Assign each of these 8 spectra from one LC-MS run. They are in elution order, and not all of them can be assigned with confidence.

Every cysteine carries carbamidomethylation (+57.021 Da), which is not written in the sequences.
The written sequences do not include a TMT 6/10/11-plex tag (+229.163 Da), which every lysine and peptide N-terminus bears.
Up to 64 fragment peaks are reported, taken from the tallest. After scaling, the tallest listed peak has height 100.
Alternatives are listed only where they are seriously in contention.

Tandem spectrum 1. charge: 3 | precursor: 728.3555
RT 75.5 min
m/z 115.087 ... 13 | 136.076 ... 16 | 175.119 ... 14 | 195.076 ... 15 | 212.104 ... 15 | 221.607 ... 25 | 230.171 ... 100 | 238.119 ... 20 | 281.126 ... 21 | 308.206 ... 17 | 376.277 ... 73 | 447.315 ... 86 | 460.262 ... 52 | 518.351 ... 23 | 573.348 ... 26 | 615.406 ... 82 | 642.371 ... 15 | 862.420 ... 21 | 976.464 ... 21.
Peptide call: TELCENVDPNS(ph)PAAK
Est. probability: 99%
Modified residues: phosphorylation on S11; Source protein: Metabotropic glutamate receptor 7 (Grm7, Q68ED2); Protein's organism: Mus musculus; Observed mass: 2182.045 Da; Order not fixed by the main ion series: T1-E2, C4-E5, V7-S11
Labelled peaks: [(212.10, "int PN"), (230.17, "cleaved tag"), (308.21, "y4++"), (376.28, "y1"), (447.32, "y2"), (460.26, "b2"), (518.35, "y3"), (573.35, "b3"), (615.41, "y4"), (862.42, "b5"), (976.46, "b6")]

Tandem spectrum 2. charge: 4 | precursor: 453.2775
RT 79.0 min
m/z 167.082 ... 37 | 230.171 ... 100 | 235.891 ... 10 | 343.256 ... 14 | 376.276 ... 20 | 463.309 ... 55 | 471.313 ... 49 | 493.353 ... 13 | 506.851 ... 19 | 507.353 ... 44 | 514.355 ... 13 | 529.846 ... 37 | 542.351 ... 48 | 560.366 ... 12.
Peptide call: IQALKAS(ph)PSK
Est. probability: 99%
Modified residues: phosphorylation on S7; Source protein: Phosphatidylinositol 4-phosphate 5-kinase type-1 beta (Pip5k1b, P70181); Protein's organism: Mus musculus; Observed mass: 1809.081 Da; Order not fixed by the main ion series: L4-K5, A6-S7
Labelled peaks: [(230.17, "cleaved tag"), (343.26, "b1"), (376.28, "y1"), (463.31, "y2"), (471.31, "b2"), (506.85, "b5++"), (514.36, "a3"), (542.35, "b3"), (560.37, "y3")]

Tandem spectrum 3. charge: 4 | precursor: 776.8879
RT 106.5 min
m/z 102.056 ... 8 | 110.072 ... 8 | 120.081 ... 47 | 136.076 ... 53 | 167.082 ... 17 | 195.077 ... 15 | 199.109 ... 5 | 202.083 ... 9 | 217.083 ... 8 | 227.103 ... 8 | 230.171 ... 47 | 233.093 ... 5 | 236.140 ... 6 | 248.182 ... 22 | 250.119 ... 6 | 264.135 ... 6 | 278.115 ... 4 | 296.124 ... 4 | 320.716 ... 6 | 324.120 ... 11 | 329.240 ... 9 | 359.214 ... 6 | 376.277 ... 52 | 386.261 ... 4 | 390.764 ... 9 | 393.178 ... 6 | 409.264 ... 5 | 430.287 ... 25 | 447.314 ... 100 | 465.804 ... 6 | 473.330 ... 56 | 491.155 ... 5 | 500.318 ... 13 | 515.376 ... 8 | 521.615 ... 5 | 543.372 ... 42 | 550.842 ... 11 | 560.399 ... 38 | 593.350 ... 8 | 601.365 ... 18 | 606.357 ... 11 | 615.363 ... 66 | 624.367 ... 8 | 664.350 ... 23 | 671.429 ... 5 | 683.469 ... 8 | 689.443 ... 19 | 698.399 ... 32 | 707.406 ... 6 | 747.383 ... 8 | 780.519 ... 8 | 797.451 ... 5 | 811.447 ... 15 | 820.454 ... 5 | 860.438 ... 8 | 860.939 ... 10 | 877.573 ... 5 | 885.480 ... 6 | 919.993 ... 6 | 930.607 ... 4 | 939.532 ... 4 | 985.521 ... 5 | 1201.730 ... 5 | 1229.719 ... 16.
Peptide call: ETKLS(ph)TEPS(ph)PEFSNYSEIAK
Est. probability: 50%
Other contenders: ETKLS(ph)TEPSPEFS(ph)NYSEIAK (35%); ETKLS(ph)TEPSPEFSNYS(ph)EIAK (5%); ETKLS(ph)TEPSPEFSNY(ph)SEIAK (5%)
Localization is not certain.
Source protein: Reticulon-4 (Rtn4, Q99P72); Protein's organism: Mus musculus; Observed mass: 3103.522 Da
Labelled peaks for the first candidate: [(102.06, "Imm-E"), (120.08, "Imm-F"), (136.08, "Imm-Y"), (199.11, "int EP-CO"), (202.08, "int SN"), (217.08, "int SE"), (227.10, "int EP"), (230.17, "cleaved tag"), (250.12, "int NY-CO"), (278.12, "int NY"), (359.21, "b1"), (376.28, "y1"), (409.26, "b3++"), (430.29, "y2-NH3"), (447.31, "y2"), (465.80, "b4++"), (491.16, "int EPS(ph)P"), (500.32, "b5-H3PO4++"), (543.37, "y3-NH3"), (550.84, "b6-H3PO4++"), (560.40, "y3"), (615.36, "b7-H3PO4++"), (664.35, "b7++"), (671.43, "y4-H2O"), (689.44, "y4"), (747.38, "b9-H3PO4++"), (860.44, "b11-H3PO4++"), (860.94, "b11-H3PO4++ iso1"), (930.61, "b4"), (939.53, "y6"), (1229.72, "b7-H3PO4")]

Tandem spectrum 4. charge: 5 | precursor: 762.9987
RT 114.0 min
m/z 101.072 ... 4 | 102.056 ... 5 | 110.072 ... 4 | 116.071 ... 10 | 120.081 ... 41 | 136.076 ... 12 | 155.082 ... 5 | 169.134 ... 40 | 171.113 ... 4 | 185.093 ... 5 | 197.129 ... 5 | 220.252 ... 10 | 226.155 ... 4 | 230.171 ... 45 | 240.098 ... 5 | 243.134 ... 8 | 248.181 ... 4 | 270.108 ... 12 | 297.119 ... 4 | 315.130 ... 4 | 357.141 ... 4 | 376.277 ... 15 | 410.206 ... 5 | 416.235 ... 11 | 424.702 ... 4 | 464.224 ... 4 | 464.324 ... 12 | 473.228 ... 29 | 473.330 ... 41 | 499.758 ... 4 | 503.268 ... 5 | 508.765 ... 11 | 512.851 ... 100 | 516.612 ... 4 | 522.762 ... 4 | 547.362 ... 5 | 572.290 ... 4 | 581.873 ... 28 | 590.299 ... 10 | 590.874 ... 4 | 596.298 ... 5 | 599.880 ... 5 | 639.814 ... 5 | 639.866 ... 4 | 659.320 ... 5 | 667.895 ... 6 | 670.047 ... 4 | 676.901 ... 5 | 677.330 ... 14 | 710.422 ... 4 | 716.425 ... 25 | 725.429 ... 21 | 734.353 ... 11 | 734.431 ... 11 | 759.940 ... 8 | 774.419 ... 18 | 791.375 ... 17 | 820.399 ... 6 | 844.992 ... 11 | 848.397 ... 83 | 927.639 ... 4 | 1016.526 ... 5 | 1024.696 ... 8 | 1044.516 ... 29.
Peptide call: ADSSSGGGPVFSSTGILEQGLSPGDSS(ph)PPKPK
Est. probability: 95%
Modified residues: phosphorylation on S27; Source protein: Rho GTPase-activating protein 17 (Arhgap17, Q3UIA2); Protein's organism: Mus musculus; Observed mass: 3809.957 Da; Order not fixed by the main ion series: A1-D2, P9-V10, F11-S22, P23-D25, S26-S27, P29-K30
Labelled peaks: [(101.07, "Imm-Q"), (102.06, "Imm-E"), (120.08, "Imm-F"), (155.08, "int GP"), (169.13, "int PV-CO"), (171.11, "int GI"), (185.09, "int SP"), (197.13, "int PV"), (230.17, "cleaved tag"), (243.13, "int LE"), (270.11, "int PGD"), (297.12, "int EQG-H2O"), (315.13, "int EQG"), (357.14, "int SPGD"), (376.28, "y1"), (416.24, "b2"), (464.32, "y4++"), (473.33, "y2"), (503.27, "b3"), (512.85, "y5++"), (516.61, "y10+++"), (547.36, "y6-H3PO4++"), (572.29, "b4-H2O"), (590.30, "b4"), (590.87, "y7-H3PO4++"), (639.87, "y7++"), (659.32, "b5-H2O"), (676.90, "y9-H3PO4++"), (677.33, "b5"), (725.43, "y10-H3PO4++"), (734.35, "b6"), (774.42, "y10++"), (791.38, "b7"), (820.40, "a8"), (848.40, "b8"), (927.64, "y4"), (1016.53, "a10"), (1024.70, "y5"), (1044.52, "b10")]

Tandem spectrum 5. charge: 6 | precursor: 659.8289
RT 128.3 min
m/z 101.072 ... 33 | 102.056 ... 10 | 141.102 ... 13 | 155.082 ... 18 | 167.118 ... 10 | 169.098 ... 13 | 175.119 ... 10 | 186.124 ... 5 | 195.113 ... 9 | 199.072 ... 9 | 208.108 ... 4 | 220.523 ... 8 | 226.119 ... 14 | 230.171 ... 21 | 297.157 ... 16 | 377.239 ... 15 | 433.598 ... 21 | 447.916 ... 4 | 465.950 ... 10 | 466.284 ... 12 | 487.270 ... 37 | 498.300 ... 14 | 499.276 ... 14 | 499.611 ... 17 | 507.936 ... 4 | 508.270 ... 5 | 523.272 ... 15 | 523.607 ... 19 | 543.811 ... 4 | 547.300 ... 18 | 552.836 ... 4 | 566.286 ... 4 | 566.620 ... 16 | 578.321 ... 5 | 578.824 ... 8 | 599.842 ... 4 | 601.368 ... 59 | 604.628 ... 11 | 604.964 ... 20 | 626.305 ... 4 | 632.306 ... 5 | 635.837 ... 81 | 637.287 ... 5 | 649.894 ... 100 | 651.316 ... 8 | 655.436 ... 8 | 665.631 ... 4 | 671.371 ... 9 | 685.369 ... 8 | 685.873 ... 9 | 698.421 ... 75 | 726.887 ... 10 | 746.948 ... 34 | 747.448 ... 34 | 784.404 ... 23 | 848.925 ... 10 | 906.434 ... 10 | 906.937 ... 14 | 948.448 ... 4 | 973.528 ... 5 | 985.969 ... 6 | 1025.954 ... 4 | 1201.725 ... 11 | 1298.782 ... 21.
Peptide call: FPVREDLS(ph)DVTDEDT(ph)GPAQPPPPSKLPGAFR
Est. probability: 55%
Other contenders: FPVREDLS(ph)DVT(ph)DEDTGPAQPPPPSKLPGAFR (30%)
Localization is not certain.
Source protein: Rab-like protein 6 (Rabl6, Q5U3K5); Protein's organism: Mus musculus; Observed mass: 3952.930 Da
Labelled peaks for the first candidate: [(101.07, "Imm-Q"), (102.06, "Imm-E"), (141.10, "int PA-CO"), (155.08, "int GP"), (167.12, "int PP-CO"), (169.10, "int PA"), (175.12, "y1"), (195.11, "int PP"), (226.12, "int QP"), (230.17, "cleaved tag"), (297.16, "int PAQ"), (377.24, "b1"), (433.60, "y10+++"), (465.95, "y11+++"), (466.28, "y11+++ iso1"), (487.27, "b6++"), (498.30, "y12+++"), (543.81, "b7++"), (547.30, "y5"), (552.84, "y8++"), (578.32, "b8-H3PO4++"), (601.37, "y9++"), (635.84, "b9-H3PO4++"), (649.89, "y10++"), (655.44, "int PSKL"), (685.37, "b10-H3PO4++"), (685.87, "b10-H3PO4++ iso1"), (698.42, "y11++"), (746.95, "y12++"), (747.45, "y12++ iso1"), (973.53, "b6"), (1201.73, "y9"), (1298.78, "y10")]

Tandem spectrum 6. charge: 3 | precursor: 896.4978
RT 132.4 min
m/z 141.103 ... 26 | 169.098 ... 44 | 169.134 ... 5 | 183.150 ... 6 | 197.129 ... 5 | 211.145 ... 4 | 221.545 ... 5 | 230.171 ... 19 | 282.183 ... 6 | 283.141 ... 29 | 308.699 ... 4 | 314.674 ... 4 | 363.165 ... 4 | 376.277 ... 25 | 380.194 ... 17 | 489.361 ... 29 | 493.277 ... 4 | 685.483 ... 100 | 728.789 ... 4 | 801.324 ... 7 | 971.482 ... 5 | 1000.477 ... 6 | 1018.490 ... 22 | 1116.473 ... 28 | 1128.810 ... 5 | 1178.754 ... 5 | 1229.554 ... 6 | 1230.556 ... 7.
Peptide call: TS(ph)STDLSDIPALPANPIPVIK
Est. probability: 30%
Other contenders: TSS(ph)TDLSDIPALPANPIPVIK (30%); TSST(ph)DLSDIPALPANPIPVIK (20%); T(ph)SSTDLSDIPALPANPIPVIK (10%)
Localization is not certain.
Source protein: Poly(A) polymerase alpha (Papola, Q61183); Protein's organism: Mus musculus; Observed mass: 2686.472 Da
Labelled peaks for the first candidate: [(141.10, "int PA-CO"), (169.10, "int PA"), (169.13, "int PV-CO"), (183.15, "int IP-CO"), (197.13, "int PV"), (211.15, "int IP"), (230.17, "cleaved tag"), (282.18, "int IPA"), (283.14, "int PAN"), (376.28, "y1"), (380.19, "int PANP"), (489.36, "y2"), (493.28, "int PANPI"), (685.48, "y4"), (801.32, "b5"), (1018.49, "b8-H3PO4"), (1116.47, "b8"), (1229.55, "b9"), (1230.56, "b9 iso1")]

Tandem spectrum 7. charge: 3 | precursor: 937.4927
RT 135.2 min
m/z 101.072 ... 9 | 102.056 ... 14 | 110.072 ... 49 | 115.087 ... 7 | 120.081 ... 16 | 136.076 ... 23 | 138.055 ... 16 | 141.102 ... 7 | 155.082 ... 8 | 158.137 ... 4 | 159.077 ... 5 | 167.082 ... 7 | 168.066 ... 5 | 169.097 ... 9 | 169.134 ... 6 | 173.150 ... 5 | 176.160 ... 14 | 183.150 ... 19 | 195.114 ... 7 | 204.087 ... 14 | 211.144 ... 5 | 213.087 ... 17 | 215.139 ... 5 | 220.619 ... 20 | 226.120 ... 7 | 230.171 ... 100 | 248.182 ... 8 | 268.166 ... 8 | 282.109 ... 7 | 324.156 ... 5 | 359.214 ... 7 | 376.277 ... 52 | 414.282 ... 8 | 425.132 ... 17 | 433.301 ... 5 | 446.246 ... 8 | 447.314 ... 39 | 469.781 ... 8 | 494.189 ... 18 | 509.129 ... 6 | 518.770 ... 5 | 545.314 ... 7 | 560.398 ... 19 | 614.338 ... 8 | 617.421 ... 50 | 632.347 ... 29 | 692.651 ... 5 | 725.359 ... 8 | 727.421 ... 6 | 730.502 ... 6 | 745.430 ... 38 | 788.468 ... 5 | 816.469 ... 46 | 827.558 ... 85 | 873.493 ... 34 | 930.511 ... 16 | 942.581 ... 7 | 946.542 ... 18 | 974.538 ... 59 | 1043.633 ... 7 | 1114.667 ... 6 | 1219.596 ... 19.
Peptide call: ESVSLAGTPS(ph)DETLATDPLGLAK
Est. probability: 55%
Other contenders: ESVSLAGTPSDET(ph)LATDPLGLAK (35%); ESVSLAGT(ph)PSDETLATDPLGLAK (5%)
Localization is not certain.
Source protein: Liprin-alpha-3 (Ppfia3, P60469); Protein's organism: Mus musculus; Observed mass: 2809.456 Da
Labelled peaks for the first candidate: [(102.06, "Imm-E"), (159.08, "int GT"), (183.15, "int PL-CO"), (211.14, "int PL"), (213.09, "int DP"), (215.14, "int TL"), (230.17, "cleaved tag"), (268.17, "int PLG"), (359.21, "b1"), (376.28, "y1"), (414.28, "y6++"), (446.25, "b2"), (447.31, "y2"), (509.13, "int PS(ph)DE"), (545.31, "b3"), (560.40, "y3"), (614.34, "b4-H2O"), (617.42, "y4"), (632.35, "b4"), (727.42, "b5-H2O"), (730.50, "y5"), (745.43, "b5"), (788.47, "a6"), (816.47, "b6"), (827.56, "y6"), (873.49, "b7"), (942.58, "y7"), (946.54, "a8"), (974.54, "b8"), (1043.63, "y8"), (1114.67, "y9")]

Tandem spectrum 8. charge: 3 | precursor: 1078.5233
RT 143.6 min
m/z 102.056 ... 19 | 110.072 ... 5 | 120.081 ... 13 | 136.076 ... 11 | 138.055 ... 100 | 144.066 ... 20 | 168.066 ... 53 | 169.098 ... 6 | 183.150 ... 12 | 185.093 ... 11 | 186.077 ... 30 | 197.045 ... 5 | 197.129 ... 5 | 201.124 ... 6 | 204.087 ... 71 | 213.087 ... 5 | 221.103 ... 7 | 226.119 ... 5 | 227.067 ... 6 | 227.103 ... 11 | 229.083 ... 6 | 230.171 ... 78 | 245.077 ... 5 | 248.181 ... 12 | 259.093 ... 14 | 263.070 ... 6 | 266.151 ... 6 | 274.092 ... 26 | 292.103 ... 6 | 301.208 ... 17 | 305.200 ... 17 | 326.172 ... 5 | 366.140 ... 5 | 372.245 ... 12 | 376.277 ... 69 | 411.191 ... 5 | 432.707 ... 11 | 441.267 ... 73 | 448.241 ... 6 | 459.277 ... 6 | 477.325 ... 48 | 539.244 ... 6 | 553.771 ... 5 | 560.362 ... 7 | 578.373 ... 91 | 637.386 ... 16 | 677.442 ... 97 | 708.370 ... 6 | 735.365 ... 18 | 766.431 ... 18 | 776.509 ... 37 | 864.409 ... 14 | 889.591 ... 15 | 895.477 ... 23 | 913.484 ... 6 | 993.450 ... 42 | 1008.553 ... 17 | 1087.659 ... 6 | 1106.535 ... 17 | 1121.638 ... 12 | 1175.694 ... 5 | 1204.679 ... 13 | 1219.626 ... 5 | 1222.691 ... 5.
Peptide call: AAS(ph)PVEELLTM(ox)EDEGNSDMLVVTTK
Est. probability: 55%
Other contenders: AAS(ph)PVEELLTMEDEGNSDM(ox)LVVTTK (45%)
Localization is not certain.
Source protein: Tax1-binding protein 1 homolog (Tax1bp1, Q3UKC1); Protein's organism: Mus musculus; Observed mass: 3232.548 Da
Labelled peaks for the first candidate: [(102.06, "Imm-E"), (197.13, "int PV"), (201.12, "int VT"), (227.07, "int ED-H2O"), (230.17, "cleaved tag"), (245.08, "int ED"), (259.09, "int EE"), (301.21, "b1"), (326.17, "int PVE"), (372.25, "b2"), (376.28, "y1"), (441.27, "b3-H3PO4"), (477.33, "y2"), (539.24, "b3"), (560.36, "y3-H2O"), (578.37, "y3"), (637.39, "b5-H3PO4"), (677.44, "y4"), (735.37, "b5"), (766.43, "b6-H3PO4"), (776.51, "y5"), (864.41, "b6"), (889.59, "y6"), (895.48, "b7-H3PO4"), (993.45, "b7"), (1008.55, "b8-H3PO4"), (1106.54, "b8"), (1121.64, "b9-H3PO4"), (1204.68, "y9-H2O"), (1219.63, "b9"), (1222.69, "y9")]

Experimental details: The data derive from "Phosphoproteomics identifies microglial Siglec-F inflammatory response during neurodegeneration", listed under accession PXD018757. Taxonomy: Mus musculus. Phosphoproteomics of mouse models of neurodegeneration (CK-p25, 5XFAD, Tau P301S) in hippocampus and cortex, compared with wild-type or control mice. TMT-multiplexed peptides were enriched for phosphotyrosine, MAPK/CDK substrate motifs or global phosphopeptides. Conditions of this sample: method: TMT labelled, phosphopeptide enrichment, LC-MS/MS. Protease used: trypsin. How were the ions fragmented? By HCD.